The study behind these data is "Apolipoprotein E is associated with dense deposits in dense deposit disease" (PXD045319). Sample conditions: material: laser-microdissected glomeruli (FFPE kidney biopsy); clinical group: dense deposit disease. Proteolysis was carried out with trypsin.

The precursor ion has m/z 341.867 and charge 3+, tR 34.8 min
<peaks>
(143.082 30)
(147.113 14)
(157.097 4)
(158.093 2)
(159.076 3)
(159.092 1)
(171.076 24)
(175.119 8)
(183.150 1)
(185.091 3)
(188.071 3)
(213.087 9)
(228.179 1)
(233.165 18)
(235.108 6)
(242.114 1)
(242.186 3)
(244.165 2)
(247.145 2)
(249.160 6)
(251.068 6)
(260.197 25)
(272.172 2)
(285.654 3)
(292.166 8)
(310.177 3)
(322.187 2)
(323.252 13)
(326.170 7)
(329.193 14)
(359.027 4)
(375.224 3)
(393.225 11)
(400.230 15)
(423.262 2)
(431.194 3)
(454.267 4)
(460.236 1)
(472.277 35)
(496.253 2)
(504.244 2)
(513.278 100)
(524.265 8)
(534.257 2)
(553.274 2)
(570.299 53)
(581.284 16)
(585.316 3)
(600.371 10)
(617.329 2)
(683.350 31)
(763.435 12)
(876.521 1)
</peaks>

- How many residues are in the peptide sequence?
  8 residues in total.

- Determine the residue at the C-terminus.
  Lysine, K.

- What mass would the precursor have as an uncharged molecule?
  The m/z less the proton mass (1.00728), all multiplied by 3, is 1022.579 Da.

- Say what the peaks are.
  147.113 y1, 260.197 y2, 375.224 y3, 472.277 y4, 600.371 y5, 763.435 y6, 876.521 y7, 242.186 y2-H2O, 454.267 y4-H2O, 233.165 a2, 326.170 internal PDL, 504.244 internal YKPD

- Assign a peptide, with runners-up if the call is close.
  FIYKPDLK (99%)

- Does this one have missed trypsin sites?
  There are none.